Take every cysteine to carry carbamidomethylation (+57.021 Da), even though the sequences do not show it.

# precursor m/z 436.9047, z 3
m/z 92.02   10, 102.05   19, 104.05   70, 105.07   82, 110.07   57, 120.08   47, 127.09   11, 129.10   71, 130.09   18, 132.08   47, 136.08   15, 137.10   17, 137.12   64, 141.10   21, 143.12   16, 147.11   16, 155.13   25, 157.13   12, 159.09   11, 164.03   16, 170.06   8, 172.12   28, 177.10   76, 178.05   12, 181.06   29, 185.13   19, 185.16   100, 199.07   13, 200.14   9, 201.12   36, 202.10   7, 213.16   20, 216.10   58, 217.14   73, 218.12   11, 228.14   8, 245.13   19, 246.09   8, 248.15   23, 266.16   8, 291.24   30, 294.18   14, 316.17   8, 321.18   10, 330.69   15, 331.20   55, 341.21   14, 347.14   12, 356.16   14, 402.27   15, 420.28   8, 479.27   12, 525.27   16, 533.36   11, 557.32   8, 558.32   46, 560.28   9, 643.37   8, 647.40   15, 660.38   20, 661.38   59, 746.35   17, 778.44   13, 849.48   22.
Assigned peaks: {"immonium E": 102.05, "immonium M": 104.05, "y1-H2O": 137.12, "y1": 155.13, "b2-NH3": 199.07, "b2": 216.10, "y2": 291.24, "b3": 347.14, "y3-H2O": 402.27, "y3": 420.28, "y4": 533.36, "y5": 647.40, "y6": 778.44, "y7": 849.48}
Sequences that fit:
1) SQMLAMNIEK(+8)K(+8) (firm)
Mods: a heavy SILAC label on K10 and a heavy SILAC label on K11; Elemental formula: C42[13C]12H97N11[15N]4O17S2; Theoretical neutral mass: 1307.6912 Da; Intensity explained: 23%; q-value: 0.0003; Protein: Eukaryotic translation initiation factor 3 subunit E (EIF3E, P60228); Position in protein: 415-425; Protein's organism: Homo sapiens; Order not fixed by the main ion series: S1-Q2

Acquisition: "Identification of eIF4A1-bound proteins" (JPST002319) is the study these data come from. Organism: Homo sapiens. Sample details: strain: HEK293; material: cells; extract: streptavidin pulldown; silac mix: light naive cells vs heavy SBP-tagged eIF4A1-expressing cells. Digest: trypsin. The instrument was Q Exactive.